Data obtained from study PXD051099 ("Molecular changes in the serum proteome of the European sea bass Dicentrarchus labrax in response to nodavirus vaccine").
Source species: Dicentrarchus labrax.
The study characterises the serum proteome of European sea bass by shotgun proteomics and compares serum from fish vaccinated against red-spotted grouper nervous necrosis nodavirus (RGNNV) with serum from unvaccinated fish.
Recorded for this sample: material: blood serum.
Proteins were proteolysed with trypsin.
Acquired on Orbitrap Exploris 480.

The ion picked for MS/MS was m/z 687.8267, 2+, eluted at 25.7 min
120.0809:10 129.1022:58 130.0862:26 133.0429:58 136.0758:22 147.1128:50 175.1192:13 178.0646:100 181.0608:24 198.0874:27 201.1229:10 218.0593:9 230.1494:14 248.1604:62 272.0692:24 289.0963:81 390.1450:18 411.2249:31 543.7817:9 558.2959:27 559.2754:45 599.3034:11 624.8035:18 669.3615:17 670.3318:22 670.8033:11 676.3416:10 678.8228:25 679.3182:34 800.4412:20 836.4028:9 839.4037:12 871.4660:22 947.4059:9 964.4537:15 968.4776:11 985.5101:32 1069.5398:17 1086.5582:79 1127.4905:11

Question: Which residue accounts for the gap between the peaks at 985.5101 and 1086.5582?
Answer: The gap amounts to 101.0481; the matching residue is threonine (T) at residue mass 101.0477.

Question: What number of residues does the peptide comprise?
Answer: It has 11 residues.

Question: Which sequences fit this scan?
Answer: C(cam)QTNANKFYTK (99%)

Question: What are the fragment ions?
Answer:
mz,ion
120.08,imm(F)
129.10,y1-H2O
130.09,y1-NH3
133.04,a1
136.08,imm(Y)
147.11,y1
230.15,y2-H2O
248.16,y2
272.07,b2-NH3
289.10,b2
390.15,b3
411.22,y3
543.78,y9++
558.30,y4
599.30,y10-NH3++
669.36,y5-NH3
678.82,p-H2O++
679.32,p-NH3++
871.47,y7
947.41,b8-NH3
968.48,y8-NH3
985.51,y8
1069.54,y9-NH3
1086.56,y9
1127.49,b9

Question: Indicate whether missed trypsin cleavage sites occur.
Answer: 1 skipped, after K7.